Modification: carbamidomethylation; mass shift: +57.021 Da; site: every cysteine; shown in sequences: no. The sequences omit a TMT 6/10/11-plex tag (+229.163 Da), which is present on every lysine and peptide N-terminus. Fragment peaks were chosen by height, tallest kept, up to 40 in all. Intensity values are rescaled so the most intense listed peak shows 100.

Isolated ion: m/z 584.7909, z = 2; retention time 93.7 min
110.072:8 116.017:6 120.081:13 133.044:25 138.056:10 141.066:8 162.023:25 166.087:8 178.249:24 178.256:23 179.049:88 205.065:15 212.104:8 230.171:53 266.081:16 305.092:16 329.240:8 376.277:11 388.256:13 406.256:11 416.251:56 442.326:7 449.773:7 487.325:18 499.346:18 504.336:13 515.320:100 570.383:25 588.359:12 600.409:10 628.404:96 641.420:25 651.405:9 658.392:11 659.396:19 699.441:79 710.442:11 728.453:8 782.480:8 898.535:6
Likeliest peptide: WVIAM(+15.99)GSC (confidence 0.99)
Mass error: +4.5 ppm
Share of listed intensity explained: 64%
Backbone bonds with an ion: 6 of 7
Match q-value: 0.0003
Organism: Desulfitobacterium hafniense
Cleavage: one end was not made by the enzyme
Order not fixed by the main ion series: M5-G6
Identified fragments:
110.072 8 ?
116.017 6 ?
120.081 13 ?
133.044 25 immonium C(cam)
138.056 10 ?
141.066 8 ?
162.023 25 ?
166.087 8 ?
178.249 24 ?
178.256 23 ?
179.049 88 y_1
205.065 15 internal M(+15.99)G
212.104 8 ?
230.171 53 tag ion
266.081 16 y_2
305.092 16 y_3-H2O
329.240 8 ?
376.277 11 ?
388.256 13 a_1
406.256 11 ?
416.251 56 b_1
442.326 7 ?
449.773 7 ?
487.325 18 a_2
499.346 18 ?
504.336 13 ?
515.320 100 b_2
570.383 25 ?
588.359 12 ?
600.409 10 a_3
628.404 96 b_3
641.420 25 ?
651.405 9 ?
658.392 11 ?
659.396 19 ?
699.441 79 b_4
710.442 11 ?
728.453 8 ?
782.480 8 b_5-CH4SO
898.535 6 ?

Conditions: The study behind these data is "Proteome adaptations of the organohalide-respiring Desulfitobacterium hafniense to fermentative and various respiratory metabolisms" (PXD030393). Derived from Desulfitobacterium hafniense DCB-2. Recorded for this sample: strain: DCB-2; material: cells; extract: OFF-Gel peptide fraction; fraction: 04. Peptides were generated by digestion with trypsin. Spectra were recorded on Orbitrap Fusion Lumos using HCD fragmentation.